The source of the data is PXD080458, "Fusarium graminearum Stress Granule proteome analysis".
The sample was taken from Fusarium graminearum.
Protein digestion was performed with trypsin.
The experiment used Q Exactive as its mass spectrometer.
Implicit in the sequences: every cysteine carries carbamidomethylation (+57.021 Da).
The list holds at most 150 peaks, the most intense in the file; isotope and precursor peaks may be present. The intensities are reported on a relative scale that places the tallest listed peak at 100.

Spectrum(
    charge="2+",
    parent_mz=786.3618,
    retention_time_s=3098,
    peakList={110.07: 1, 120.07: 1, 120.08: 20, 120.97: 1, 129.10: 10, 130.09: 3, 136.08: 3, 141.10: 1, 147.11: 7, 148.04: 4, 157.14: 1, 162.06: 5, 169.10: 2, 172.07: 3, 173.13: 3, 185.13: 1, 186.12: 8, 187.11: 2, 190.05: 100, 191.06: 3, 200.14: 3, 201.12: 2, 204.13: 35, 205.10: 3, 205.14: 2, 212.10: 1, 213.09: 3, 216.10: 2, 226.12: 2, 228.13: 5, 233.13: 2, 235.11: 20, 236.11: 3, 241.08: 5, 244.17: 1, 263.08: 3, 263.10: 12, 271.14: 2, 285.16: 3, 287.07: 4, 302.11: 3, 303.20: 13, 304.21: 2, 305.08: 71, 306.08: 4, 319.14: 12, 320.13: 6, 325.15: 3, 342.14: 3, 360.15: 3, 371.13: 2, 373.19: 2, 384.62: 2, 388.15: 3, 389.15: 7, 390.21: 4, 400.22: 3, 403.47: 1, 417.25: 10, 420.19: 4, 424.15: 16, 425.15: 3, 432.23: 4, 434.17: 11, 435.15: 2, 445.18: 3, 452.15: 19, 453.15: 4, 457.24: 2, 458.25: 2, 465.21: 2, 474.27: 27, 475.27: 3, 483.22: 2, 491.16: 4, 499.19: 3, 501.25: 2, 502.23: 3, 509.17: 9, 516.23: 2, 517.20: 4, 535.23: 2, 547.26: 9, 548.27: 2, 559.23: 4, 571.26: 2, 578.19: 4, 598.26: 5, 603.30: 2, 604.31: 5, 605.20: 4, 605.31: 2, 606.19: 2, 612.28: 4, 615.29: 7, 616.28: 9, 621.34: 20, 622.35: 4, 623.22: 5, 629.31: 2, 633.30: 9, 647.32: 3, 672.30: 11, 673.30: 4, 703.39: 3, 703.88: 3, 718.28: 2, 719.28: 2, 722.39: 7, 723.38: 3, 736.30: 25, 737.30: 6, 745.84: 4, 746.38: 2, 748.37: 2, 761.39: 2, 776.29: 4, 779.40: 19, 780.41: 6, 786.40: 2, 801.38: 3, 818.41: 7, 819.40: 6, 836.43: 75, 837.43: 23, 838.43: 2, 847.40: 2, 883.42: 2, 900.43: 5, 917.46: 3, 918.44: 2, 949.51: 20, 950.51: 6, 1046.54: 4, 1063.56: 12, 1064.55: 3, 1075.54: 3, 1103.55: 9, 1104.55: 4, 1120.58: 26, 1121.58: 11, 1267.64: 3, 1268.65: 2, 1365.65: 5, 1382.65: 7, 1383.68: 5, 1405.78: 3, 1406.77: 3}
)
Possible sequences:
1) [Acetyl]-M[Oxidation]DFGNLGGTFGNVGK	near certain, 99%
PTMs: acetylation on the N-terminus and oxidation on M1
Error: +0.3 ppm
Intensity explained: 79%
Backbone bonds with an ion: 14 of 14
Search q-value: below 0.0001
Protein's organism: Gibberella zeae
Precursor neutral mass: 1570.709 Da
Interpreted peaks: immonium F at 120.08; y1-H2O at 129.10; y1-NH3 at 130.09; y1 at 147.11; a1 at 162.06; internal-GN at 172.07; y2-H2O at 186.12; y2-NH3 at 187.11; b1 at 190.05; b1 iso1 at 191.06; internal-NL-CO at 200.14; y2 at 204.13; internal-FG at 205.10; y2 iso1 at 205.14; internal-GGT at 216.10; internal-NL at 228.13; internal-DF-CO at 235.11; internal-DF-CO iso1 at 236.11; b2-CH4SO at 241.08; internal-DF at 263.10; internal-GNV at 271.14; internal-GNL at 285.16; b2-H2O at 287.07; y3 at 303.20; y3 iso1 at 304.21; b2 at 305.08; b2 iso1 at 306.08; internal-FGN at 319.14; internal-DFG at 320.13; b3-CH4SO at 388.15; y4-NH3 at 400.22; y4 at 417.25; internal-TFGN at 420.19; a3 at 424.15; a3 iso1 at 425.15; internal-FGNL at 432.23; internal-DFGN at 434.17; b4-CH4SO at 445.18; b3 at 452.15; b3 iso1 at 453.15; y5-NH3 at 457.24; y5 at 474.27; y5 iso1 at 475.27; b4-H2O at 491.16; b4 at 509.17; y6-NH3 at 604.31; b5-H2O at 605.20; y6-NH3 iso1 at 605.31; b5-NH3 at 606.19; y6 at 621.34; y6 iso1 at 622.35; b5 at 623.22; b6-CH4SO at 672.30; b6-CH4SO iso1 at 673.30; b6-NH3 at 719.28; y7 at 722.39; b6 at 736.30; b6 iso1 at 737.30; y8-H2O at 761.39; b7-NH3 at 776.29; y8 at 779.40; y8 iso1 at 780.41; y9-H2O at 818.41; y9-NH3 at 819.40; y9 at 836.43; y9 iso1 at 837.43; y10 at 949.51; y11-NH3 at 1046.54; y11 at 1063.56; y12-NH3 at 1103.55; y12-NH3 iso1 at 1104.55; y12 at 1120.58; y12 iso1 at 1121.58; y13 at 1267.64; y13 iso1 at 1268.65; y14-NH3 at 1365.65